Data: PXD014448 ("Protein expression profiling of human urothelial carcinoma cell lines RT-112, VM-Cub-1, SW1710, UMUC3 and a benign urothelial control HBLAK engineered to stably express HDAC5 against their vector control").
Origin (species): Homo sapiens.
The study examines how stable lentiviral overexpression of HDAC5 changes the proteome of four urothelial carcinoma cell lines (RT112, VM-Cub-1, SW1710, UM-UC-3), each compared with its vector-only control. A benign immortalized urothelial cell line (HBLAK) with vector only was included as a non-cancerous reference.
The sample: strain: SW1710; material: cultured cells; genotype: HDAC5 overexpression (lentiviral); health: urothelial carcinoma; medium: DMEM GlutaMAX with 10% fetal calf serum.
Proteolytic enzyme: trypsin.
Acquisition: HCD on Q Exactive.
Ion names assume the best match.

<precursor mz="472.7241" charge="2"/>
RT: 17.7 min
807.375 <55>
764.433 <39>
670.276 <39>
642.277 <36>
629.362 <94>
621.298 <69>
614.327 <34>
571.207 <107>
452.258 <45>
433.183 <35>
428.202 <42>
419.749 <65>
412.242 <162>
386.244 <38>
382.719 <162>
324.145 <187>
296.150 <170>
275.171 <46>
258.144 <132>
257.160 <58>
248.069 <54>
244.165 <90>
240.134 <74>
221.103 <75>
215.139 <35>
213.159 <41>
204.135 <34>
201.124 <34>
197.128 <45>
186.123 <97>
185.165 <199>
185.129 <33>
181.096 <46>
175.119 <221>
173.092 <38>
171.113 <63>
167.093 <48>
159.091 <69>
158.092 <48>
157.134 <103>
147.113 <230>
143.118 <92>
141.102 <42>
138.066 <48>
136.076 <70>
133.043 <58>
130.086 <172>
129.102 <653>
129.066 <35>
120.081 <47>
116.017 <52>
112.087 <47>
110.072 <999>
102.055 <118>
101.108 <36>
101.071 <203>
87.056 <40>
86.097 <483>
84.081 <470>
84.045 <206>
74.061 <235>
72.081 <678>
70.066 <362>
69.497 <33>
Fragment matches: 72.081 immonium V; 84.045 immonium Q-17; 84.081 immonium K-17; 101.071 immonium Q; 101.108 immonium K; 110.072 immonium H; 129.102 y1-18; 130.086 y1-17; 133.043 immonium C(cam); 147.113 y1; 159.091 immonium W; 257.160 y2-18; 258.144 y2-17; 275.171 y2; 296.150 a2; 324.145 b2; 571.207 b4; 621.298 y5; 642.277 a5; 670.276 b5; 807.375 y6
Likeliest peptide: HWSC[+57.0215]VQK (0.99)
Modifications: carbamidomethylation on C4
Formula: C41H61N13O11S
Explained intensity: 55%
Bond coverage: 5 of 6
Neutral mass: 943.434 Da